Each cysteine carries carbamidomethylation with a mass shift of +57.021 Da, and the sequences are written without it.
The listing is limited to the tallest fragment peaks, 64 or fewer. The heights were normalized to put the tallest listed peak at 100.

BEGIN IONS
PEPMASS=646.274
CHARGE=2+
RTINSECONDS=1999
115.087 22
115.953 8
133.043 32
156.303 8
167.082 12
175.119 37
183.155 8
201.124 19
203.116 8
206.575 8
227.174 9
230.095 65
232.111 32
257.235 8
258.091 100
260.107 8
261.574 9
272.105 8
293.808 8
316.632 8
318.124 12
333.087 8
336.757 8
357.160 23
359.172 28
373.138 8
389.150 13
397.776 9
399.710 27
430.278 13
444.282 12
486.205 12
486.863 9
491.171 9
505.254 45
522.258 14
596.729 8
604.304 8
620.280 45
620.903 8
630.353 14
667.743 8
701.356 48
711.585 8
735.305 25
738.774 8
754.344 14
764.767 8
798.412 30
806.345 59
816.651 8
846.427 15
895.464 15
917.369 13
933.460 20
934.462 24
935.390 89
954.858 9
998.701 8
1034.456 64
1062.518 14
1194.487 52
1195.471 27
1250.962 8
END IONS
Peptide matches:
1) PCVEADDAVCR: confident
Mods: only the fixed ones; Chemical formula: C50H82N16O20S2; Explained intensity: 54%; Measured neutral mass: 1290.533 Da; Order not shown by the fragments: A8-C10
Fragment ions: {"175.119": "y1", "505.254": "y4", "620.280": "y5", "735.305": "y6", "806.345": "y7", "935.390": "y8", "1034.456": "y9", "1194.487": "y10", "258.091": "b2", "357.160": "b3", "486.205": "b4", "318.124": "y2-NH3", "230.095": "a2", "232.111": "internal CV-CO", "260.107": "internal CV", "373.138": "internal ADDA", "389.150": "internal CVE", "133.043": "imm(C(cam))"}

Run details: The sample analysed here came from Homo sapiens. Conditions of this sample: clinical group: histologically normal; time: adult; material: retina; extract: basic reversed-phase peptide fractionation; method: basic reversed-phase fractionation, LTQ Orbitrap Elite; fraction: 12. Fragmentation was carried out by HCD.